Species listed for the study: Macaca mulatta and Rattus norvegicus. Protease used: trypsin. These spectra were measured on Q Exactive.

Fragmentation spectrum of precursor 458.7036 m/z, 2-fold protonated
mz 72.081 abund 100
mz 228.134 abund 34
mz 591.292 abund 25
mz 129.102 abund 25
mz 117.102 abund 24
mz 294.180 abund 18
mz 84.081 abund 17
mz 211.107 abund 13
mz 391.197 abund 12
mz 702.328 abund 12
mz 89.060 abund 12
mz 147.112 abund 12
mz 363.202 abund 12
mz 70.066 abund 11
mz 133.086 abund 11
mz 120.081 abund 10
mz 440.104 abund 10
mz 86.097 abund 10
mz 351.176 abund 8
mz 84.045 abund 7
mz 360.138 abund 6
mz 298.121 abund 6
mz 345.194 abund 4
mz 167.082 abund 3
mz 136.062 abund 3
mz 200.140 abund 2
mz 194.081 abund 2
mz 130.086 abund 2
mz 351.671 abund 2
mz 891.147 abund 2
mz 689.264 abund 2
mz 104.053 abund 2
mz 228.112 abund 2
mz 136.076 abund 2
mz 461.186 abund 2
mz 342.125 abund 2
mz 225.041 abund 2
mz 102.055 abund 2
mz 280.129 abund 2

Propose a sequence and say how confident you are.
- VQMPS[Phospho]FK (0.99)

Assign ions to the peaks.
147.112  y1
294.180  y2
689.264  y5
228.134  b2
129.102  y1-H2O
130.086  y1-NH3
363.202  y3-H3PO4
591.292  y5-H3PO4
211.107  b2-NH3
200.140  a2
70.066  immonium P
72.081  immonium V
84.045  immonium Q-NH3
84.081  immonium K-NH3
104.053  immonium M
120.081  immonium F